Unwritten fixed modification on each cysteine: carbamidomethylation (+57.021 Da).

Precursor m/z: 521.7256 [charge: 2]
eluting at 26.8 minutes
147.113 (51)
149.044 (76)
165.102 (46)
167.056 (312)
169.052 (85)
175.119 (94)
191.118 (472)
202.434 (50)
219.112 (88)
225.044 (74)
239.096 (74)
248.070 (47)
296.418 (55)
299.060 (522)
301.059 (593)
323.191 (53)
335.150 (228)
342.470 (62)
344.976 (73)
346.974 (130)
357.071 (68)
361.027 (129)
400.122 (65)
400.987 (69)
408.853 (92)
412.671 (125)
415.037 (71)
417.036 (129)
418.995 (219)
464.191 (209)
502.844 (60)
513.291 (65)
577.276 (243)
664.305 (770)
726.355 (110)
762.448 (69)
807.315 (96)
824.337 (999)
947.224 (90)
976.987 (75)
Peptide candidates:
1) AFCSLECR: 99%
Calculated mass: 1041.4372 Da
Mass error: -0.5 ppm
Share of listed intensity explained: 49%
Bond coverage: 6 of 7
Neutral mass: 1041.437 Da
Fragment annotation:
147.113 (51) "?"
149.044 (76) "?"
165.102 (46) "?"
167.056 (312) "?"
169.052 (85) "?"
175.119 (94) "y1"
191.118 (472) "a2"
202.434 (50) "?"
219.112 (88) "b2"
225.044 (74) "?"
239.096 (74) "?"
248.070 (47) "internal CS"
296.418 (55) "?"
299.060 (522) "?"
301.059 (593) "?"
323.191 (53) "?"
335.150 (228) "y2"
342.470 (62) "?"
344.976 (73) "?"
346.974 (130) "?"
357.071 (68) "?"
361.027 (129) "?"
400.122 (65) "?"
400.987 (69) "?"
408.853 (92) "?"
412.671 (125) "y6²⁺"
415.037 (71) "?"
417.036 (129) "?"
418.995 (219) "?"
464.191 (209) "y3"
502.844 (60) "?"
513.291 (65) "?"
577.276 (243) "y4"
664.305 (770) "y5"
726.355 (110) "?"
762.448 (69) "?"
807.315 (96) "y6-NH3"
824.337 (999) "y6"
947.224 (90) "?"
976.987 (75) "?"

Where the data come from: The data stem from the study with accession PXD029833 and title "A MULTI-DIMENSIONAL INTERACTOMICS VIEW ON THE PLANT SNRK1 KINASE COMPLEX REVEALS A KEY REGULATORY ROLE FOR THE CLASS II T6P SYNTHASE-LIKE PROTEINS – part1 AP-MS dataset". The material is from Arabidopsis thaliana. Digest: trypsin.